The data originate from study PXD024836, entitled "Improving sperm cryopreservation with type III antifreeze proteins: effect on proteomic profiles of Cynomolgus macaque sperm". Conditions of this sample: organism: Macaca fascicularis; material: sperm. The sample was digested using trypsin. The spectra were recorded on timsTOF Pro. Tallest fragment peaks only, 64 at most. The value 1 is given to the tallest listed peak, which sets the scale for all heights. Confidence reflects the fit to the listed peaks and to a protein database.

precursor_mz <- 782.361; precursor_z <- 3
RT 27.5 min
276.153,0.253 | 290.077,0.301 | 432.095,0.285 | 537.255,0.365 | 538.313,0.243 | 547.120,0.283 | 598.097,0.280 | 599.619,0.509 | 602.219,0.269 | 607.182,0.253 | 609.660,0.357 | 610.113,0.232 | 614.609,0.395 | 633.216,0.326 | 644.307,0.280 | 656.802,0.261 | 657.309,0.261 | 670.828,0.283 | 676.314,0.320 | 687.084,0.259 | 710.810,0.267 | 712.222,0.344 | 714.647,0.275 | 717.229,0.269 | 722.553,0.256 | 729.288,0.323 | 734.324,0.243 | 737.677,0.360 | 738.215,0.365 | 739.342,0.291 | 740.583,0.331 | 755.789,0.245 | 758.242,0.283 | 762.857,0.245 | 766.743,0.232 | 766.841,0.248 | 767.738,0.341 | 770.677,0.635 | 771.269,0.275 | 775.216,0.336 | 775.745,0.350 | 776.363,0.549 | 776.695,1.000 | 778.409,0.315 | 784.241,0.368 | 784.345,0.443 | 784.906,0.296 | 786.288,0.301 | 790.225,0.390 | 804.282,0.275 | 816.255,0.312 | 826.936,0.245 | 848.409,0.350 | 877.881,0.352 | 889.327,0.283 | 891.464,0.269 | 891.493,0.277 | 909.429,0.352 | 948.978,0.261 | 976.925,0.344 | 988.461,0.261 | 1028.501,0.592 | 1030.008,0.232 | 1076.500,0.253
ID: EC[Carbamidomethyl]C[Carbamidomethyl]DKPLLEKSHC[Carbamidomethyl]IAEVEK, probability 0.90
Mods: carbamidomethylation on C2, carbamidomethylation on C3 and carbamidomethylation on C13
Elemental formula: C97H161N27O34S3
Calculated mass: 2344.0861 Da
Bonds covered: 5 of 18
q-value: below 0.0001
Measured neutral mass: 2344.061 Da
Order taken from the database: E1-C2, C3-K5, L7-H12, C13-V17, E18-K19
Annotation:
276.153	y_2
290.077	b_2
432.095	b_3-H2O
547.120	b_4-H2O
656.802	y_11-NH3^2
657.309	y_11-NH3^2+i
776.363	precursor-H2O^3
776.695	precursor-NH3^3
778.409	y_13^2
826.936	y_14^2
848.409	y_7
976.925	b_16-H2O^2
1028.501	y_17^2